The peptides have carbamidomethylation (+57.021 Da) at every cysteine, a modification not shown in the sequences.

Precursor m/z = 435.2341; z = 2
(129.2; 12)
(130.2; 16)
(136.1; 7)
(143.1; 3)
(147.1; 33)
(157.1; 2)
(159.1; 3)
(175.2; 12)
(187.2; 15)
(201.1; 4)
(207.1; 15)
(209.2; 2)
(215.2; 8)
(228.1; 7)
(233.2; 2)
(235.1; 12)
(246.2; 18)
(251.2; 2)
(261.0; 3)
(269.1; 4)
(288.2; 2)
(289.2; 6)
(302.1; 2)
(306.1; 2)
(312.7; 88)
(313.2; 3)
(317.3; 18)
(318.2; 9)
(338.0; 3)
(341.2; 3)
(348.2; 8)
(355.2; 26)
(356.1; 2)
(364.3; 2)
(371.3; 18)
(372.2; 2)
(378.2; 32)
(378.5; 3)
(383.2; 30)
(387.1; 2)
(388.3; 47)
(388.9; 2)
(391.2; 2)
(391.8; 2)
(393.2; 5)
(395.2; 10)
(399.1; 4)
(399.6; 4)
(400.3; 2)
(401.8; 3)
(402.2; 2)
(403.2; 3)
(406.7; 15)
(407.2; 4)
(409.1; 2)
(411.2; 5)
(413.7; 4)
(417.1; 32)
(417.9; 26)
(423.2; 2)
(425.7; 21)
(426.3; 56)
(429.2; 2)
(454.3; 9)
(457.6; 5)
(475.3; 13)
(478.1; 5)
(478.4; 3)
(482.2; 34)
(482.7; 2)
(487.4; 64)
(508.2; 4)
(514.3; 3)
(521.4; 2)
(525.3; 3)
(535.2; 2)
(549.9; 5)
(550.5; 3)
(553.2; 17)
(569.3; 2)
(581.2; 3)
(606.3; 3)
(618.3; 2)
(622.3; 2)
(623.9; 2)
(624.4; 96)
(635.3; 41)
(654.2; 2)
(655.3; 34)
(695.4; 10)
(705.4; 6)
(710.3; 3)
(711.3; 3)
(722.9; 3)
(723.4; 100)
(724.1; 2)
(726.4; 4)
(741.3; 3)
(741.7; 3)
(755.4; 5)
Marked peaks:
mz,ion
147.1,y(1)
246.2,y(2)
317.3,y(3)
388.3,y(4)
487.4,y(5)
624.4,y(6)
755.4,y(7)
378.2,y(7)++
406.7,y(8)++
383.2,b(4)
482.2,b(5)
553.2,b(6)
723.4,b(8)
129.2,y(1)-H2O
130.2,y(1)-NH3
371.3,y(4)-NH3
606.3,b(7)-H2O
705.4,b(8)-H2O
355.2,a(4)
454.3,a(5)
695.4,a(8)
312.7,y(6)++ or b(7)++
426.3,parent-H2O++
372.2,y(4)-NH3 13C
Likeliest peptide: GGMHVAAVK, probability 99%
Mods: none
Molecular formula: C37H64N12O10S
Calculated monoisotopic mass: 868.4589 Da
Error: -6.0 ppm
Intensity explained: 63%
Protein: Uncharacterized protein (AB1Y20_020733, A0AB34JW33)
Species: Prymnesium parvum
Precursor neutral mass: 868.454 Da
Residues the ladder does not order: none

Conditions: The sample analysed here came from Prymnesium parvum. Experimental condition: strain: 12B1; material: lyophilized cell pellet; extract: tryptic peptides (urea/SDS lysate). Proteolytic enzyme: trypsin. Instrument and fragmentation method: Orbitrap Fusion, CID. Fragment m/z values are accurate only to about 0.5.